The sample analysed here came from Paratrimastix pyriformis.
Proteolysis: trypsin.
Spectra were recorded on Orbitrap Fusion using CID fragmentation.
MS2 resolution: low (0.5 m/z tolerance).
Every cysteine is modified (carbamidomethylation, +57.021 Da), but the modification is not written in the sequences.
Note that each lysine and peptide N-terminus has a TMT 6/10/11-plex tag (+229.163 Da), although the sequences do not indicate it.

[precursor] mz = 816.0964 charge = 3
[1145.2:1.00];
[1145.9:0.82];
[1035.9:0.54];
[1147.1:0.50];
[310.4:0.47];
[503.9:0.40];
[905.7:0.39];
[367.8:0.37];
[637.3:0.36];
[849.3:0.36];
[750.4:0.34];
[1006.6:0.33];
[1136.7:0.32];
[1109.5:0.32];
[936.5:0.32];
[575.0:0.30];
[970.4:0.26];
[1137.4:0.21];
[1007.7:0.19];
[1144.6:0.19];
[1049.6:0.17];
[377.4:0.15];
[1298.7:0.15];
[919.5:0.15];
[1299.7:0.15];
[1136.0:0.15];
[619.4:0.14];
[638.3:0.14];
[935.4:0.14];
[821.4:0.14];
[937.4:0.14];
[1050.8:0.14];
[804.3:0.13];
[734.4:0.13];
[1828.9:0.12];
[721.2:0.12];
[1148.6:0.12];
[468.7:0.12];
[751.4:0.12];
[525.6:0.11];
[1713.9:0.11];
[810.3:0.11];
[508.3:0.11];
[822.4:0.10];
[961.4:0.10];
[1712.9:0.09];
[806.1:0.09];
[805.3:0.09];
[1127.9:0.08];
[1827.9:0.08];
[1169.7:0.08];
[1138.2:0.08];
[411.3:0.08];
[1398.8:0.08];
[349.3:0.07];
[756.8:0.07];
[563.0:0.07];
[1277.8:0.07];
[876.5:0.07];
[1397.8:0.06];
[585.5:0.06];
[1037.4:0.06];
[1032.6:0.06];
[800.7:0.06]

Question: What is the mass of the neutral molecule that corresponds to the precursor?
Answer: 2445.267 Da, from (m/z − 1.00728) × 3.

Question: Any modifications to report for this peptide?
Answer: No modification to report.

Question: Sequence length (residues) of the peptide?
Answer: 17 residues in total.

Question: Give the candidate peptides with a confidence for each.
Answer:
#1 FMEIANAYEVLSDDSKR 99%

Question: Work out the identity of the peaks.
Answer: [(1035.9, "y16 2+"), (310.4, "y3 2+"), (905.7, "y14 2+"), (367.8, "y4 2+"), (637.3, "b3"), (849.3, "y5 or y13 2+"), (750.4, "b4"), (1006.6, "b7"), (1136.7, "b16 2+"), (936.5, "y6"), (575.0, "y8 2+"), (970.4, "y15 2+"), (1007.7, "b7 isotope"), (1049.6, "y7"), (377.4, "b1"), (1298.7, "b9"), (919.5, "y6-NH3"), (1299.7, "b9 isotope"), (619.4, "y3"), (638.3, "b3 isotope"), (935.4, "b6"), (821.4, "b5"), (937.4, "y6 isotope"), (1050.8, "y7 isotope"), (734.4, "y4"), (721.2, "y10 2+"), (1148.6, "y8"), (468.7, "y6 2+ or b6 2+"), (751.4, "b4 isotope"), (525.6, "y7 2+"), (1713.9, "b13 isotope"), (810.3, "precursor-H2O 3+"), (508.3, "b2"), (1712.9, "b13"), (1127.9, "b16-H2O 2+"), (1827.9, "b14"), (1169.7, "b8"), (411.3, "b5 2+"), (349.3, "a1"), (756.8, "y11 2+"), (1277.8, "y9"), (1397.8, "b10"), (585.5, "b8 2+"), (1032.6, "y7-NH3")]

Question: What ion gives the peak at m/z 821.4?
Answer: That's b5 at m/z 821.4, in other words the first 5 residues (FMEIA), charge 1+.

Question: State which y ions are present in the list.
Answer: y3, y4, y6, y7, y8, y9, y10, y11, y14, y15 and y16.